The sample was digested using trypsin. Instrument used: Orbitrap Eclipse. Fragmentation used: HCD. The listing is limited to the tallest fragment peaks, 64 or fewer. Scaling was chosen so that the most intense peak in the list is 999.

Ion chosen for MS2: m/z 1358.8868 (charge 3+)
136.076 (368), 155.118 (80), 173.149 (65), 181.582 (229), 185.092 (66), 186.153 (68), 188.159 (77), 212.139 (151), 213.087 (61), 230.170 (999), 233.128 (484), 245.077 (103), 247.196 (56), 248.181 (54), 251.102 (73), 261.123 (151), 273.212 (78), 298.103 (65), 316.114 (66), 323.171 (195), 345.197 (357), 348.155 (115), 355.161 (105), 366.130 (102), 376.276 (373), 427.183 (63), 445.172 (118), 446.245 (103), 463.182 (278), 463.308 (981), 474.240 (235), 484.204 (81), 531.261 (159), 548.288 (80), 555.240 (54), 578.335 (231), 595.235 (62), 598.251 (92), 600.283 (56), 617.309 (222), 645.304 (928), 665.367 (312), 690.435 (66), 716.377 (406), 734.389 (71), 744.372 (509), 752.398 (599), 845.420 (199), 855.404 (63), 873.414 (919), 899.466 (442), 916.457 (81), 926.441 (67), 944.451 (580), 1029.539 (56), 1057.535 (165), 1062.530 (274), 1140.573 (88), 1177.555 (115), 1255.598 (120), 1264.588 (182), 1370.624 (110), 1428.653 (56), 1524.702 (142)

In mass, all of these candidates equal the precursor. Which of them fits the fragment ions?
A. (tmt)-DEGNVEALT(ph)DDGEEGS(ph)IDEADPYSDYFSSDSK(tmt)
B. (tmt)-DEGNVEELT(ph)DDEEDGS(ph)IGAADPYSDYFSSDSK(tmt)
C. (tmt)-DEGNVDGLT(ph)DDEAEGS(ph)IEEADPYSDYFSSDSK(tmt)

A - (tmt)-DEGNVEALT(ph)DDGEEGS(ph)IDEADPYSDYFSSDSK(tmt). Ion types: b and y; matched: 18 for A, 16 for B and 15 for C.

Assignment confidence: 98%
Fragment assignments:
ion	m/z
imm(Y)	136.076
int DP-CO	185.092
int DP	213.087
tag ion	230.170
int PY-CO	233.128
int DE	245.077
int YS	251.102
int PY	261.123
int GEE-H2O	298.103
int GEE	316.114
b1	345.197
int PYS	348.155
int YSD	366.130
y1	376.276
a2	446.245
int DPYS	463.182
y2	463.308
b2	474.240
b3	531.261
y3	578.335
a4	617.309
b4	645.304
y4	665.367
a5	716.377
y5-H2O	734.389
b5	744.372
y5	752.398
a6	845.420
b6-H2O	855.404
b6	873.414
y6	899.466
a7	916.457
b7-H2O	926.441
b7	944.451
a8	1029.539
b8	1057.535
y7	1062.530
b9-H3PO4	1140.573
y8	1177.555
b10-H3PO4	1255.598
y9	1264.588
b11-H3PO4	1370.624
y11	1524.702